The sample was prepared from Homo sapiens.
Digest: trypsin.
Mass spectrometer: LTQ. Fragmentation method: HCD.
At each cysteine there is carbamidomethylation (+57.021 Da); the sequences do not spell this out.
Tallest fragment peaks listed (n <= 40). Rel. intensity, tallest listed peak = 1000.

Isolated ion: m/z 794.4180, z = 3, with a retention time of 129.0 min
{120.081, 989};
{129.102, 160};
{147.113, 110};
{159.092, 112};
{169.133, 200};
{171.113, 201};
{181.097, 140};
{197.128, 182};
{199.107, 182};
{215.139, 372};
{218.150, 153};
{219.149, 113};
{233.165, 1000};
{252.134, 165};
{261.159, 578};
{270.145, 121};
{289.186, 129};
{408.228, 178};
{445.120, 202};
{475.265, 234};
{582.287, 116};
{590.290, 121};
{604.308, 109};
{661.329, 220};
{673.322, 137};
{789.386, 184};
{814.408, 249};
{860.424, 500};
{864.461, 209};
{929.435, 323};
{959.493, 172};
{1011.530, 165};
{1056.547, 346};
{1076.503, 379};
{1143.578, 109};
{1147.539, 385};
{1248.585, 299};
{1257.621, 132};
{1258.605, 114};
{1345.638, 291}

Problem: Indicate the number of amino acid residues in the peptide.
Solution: Number of residues: 21.

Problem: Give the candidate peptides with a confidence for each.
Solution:
1. FLFVDKNFINSPVAQADWAAK	0.99

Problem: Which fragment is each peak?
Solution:
y(1)	147.113
y(2)	218.150
y(3)	289.186
y(4)	475.265
y(5)	590.290
y(6)	661.329
y(7)	789.386
y(8)	860.424
y(9)	959.493
y(10)	1056.547
y(11)	1143.578
y(12)	1257.621
b(2)	261.159
b(3)	408.228
b(7)	864.461
b(8)	1011.530
y(1)-H2O	129.102
b(5)-H2O	604.308
a(2)	233.165
int(PV-CO)	169.133
int(VA)	171.113
int(PV)	197.128
int(PVAQAD)	582.287
imm F	120.081
imm W	159.092

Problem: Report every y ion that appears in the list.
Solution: y1, y2, y3, y4, y5, y6, y7, y8, y9, y10, y11 and y12.